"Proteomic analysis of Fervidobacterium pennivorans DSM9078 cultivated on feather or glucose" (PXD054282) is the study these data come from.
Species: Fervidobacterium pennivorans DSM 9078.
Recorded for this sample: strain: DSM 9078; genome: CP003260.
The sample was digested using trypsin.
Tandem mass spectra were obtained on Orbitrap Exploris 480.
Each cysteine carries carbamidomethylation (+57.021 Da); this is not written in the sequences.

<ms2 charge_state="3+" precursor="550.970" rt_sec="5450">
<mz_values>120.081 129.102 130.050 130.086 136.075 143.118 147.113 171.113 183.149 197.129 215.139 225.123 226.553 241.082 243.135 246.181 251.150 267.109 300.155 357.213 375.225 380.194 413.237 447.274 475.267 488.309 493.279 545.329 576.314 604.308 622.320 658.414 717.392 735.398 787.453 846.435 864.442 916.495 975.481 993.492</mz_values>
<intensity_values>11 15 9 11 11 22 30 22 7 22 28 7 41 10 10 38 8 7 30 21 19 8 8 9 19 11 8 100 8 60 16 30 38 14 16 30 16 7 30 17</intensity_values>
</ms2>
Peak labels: y5 (545.329), b5-H2O (604.308), y2 (246.181), b6-H2O (717.392), b7-H2O (846.435), y6 (658.414), b8-H2O (975.481), y1 (147.113), int ELG (300.155), a2 (215.139), int LG-CO (143.118), int LG (171.113), y3-H2O (357.213), b4-H2O (475.267), y3 (375.225), b8 (993.492), b5 (622.320), b7 (864.442), y7 (787.453), y1-H2O (129.102), b6 (735.398), y1-NH3 (130.086), y4 (488.309), b2 (243.135), int LHE (380.194), int ELGI (413.237), b4 (493.279), int LH (251.150), int HE (267.109), y8 (916.495), b2-H2O (225.123)
Best candidate: ELLHELEELGIEVK
Match confidence: 0.99
Other possibilities: none
Modifications: none; Calculated monoisotopic mass: 1649.8876 Da; Explained intensity: 84%; Protein match: Translation initiation factor IF-2 (infB, H9UDP3); Residues: 19-32; Taxon: Fervidobacterium pennivorans; Measured neutral mass: 1649.888 Da